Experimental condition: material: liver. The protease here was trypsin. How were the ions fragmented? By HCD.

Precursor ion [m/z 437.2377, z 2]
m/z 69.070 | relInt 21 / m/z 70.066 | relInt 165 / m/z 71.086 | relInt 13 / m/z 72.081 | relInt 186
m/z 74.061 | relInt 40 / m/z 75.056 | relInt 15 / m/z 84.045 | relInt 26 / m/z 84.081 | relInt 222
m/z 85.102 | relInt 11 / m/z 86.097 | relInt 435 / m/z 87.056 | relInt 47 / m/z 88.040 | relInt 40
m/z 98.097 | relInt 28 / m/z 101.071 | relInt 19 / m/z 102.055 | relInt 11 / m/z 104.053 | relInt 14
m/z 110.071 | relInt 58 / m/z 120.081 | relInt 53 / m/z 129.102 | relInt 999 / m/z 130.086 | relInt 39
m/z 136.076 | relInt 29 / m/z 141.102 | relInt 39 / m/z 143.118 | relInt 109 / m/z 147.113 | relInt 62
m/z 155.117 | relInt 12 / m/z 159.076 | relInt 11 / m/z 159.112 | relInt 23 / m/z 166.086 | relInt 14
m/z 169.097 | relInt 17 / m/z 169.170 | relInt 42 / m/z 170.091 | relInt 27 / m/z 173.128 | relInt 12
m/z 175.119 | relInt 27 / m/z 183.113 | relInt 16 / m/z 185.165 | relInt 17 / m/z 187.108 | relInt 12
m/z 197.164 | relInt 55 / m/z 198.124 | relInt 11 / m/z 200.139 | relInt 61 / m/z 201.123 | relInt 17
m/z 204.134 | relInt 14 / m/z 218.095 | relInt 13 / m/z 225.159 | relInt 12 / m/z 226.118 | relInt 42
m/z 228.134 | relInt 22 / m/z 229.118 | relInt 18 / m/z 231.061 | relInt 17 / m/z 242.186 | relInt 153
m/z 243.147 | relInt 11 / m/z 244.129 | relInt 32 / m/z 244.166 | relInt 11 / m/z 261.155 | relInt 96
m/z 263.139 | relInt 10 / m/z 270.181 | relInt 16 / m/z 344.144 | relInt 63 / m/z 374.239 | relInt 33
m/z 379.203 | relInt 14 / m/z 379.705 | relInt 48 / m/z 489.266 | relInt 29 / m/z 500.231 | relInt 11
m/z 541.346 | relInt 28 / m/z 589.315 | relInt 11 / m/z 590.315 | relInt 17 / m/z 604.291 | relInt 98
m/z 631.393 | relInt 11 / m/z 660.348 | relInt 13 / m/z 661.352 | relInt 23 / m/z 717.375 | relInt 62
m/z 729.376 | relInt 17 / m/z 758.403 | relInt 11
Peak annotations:
ion	m/z
y1	147.113
y2	261.155
y3	374.239
y4	489.266
y5	604.291
y6	717.375
b2	270.181
b4	500.231
y1-NH3	130.086
y2-H2O	243.147
y2-NH3	244.129
a1	129.102
a2	242.186
internal-LN-CO	200.139
internal-LD-CO	201.123
internal-LN	228.134
internal-LD	229.118
internal-DD	231.061
internal-LDD	344.144
immonium V	72.081
immonium K-NH3	84.081
immonium L/I	86.097
immonium N	87.056
immonium D	88.040
Putative IDs:
1. (cam)-VLDDLNK (confidence 75%)